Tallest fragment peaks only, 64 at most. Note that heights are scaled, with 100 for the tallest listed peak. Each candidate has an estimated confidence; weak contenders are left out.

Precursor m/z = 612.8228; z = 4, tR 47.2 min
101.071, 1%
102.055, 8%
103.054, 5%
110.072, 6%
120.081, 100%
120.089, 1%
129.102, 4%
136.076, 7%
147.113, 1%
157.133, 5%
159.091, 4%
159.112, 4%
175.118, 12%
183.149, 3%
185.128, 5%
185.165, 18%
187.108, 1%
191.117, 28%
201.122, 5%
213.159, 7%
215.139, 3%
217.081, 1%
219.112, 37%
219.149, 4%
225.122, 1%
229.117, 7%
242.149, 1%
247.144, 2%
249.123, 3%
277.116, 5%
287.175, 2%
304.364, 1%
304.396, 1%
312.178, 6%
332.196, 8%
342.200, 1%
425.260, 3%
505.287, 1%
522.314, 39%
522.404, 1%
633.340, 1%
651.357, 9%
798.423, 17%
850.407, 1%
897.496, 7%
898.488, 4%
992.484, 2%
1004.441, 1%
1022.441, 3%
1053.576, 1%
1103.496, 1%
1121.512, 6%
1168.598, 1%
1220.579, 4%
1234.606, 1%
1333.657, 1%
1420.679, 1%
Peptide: FALVELQNLHDDGVVFEPIHR (0.99)
Calculated mass: 2447.2597 Da; Error: +1.0 ppm; Matched intensity: 84%; Backbone bonds with an ion: 12 of 20; Order not shown by the fragments: F1-A2, V4-L9, H10-D11, G13-V14
Interpreted peaks:
101.071, 1% (Imm-Q)
102.055, 8% (Imm-E)
103.054, 5% (unknown)
110.072, 6% (Imm-H)
120.081, 100% (Imm-F)
120.089, 1% (unknown)
129.102, 4% (unknown)
136.076, 7% (unknown)
147.113, 1% (unknown)
157.133, 5% (int(AL-CO))
159.091, 4% (unknown)
159.112, 4% (unknown)
175.118, 12% (y1)
183.149, 3% (unknown)
185.128, 5% (int(AL))
185.165, 18% (int(LV-CO))
187.108, 1% (unknown)
191.117, 28% (a2)
201.122, 5% (int(VE-CO))
213.159, 7% (int(LV))
215.139, 3% (unknown)
217.081, 1% (unknown)
219.112, 37% (b2)
219.149, 4% (int(VF-CO))
225.122, 1% (unknown)
229.117, 7% (int(VE))
242.149, 1% (int(LQ))
247.144, 2% (int(VF))
249.123, 3% (int(FE-CO))
277.116, 5% (int(FE))
287.175, 2% (unknown)
304.364, 1% (unknown)
304.396, 1% (unknown)
312.178, 6% (y2)
332.196, 8% (b3)
342.200, 1% (int(LVE))
425.260, 3% (y3)
505.287, 1% (y4-NH3)
522.314, 39% (y4)
522.404, 1% (unknown)
633.340, 1% (y5-H2O)
651.357, 9% (y5)
798.423, 17% (y6)
850.407, 1% (unknown)
897.496, 7% (y7)
898.488, 4% (unknown)
992.484, 2% (unknown)
1004.441, 1% (unknown)
1022.441, 3% (unknown)
1053.576, 1% (y9)
1103.496, 1% (unknown)
1121.512, 6% (unknown)
1168.598, 1% (y10)
1220.579, 4% (unknown)
1234.606, 1% (unknown)
1333.657, 1% (unknown)
1420.679, 1% (y12)

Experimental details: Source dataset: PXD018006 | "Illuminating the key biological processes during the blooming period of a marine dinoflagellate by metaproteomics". Derived from Prorocentrum donghaiense. Recorded for this sample: material: cells (field phytoplankton); setting: coastal sea, dinoflagellate bloom area; extract: tryptic peptides, high-pH reversed-phase fraction. Proteolysis was carried out with trypsin. The instrument in this experiment was Q Exactive HF; ions were fragmented by HCD.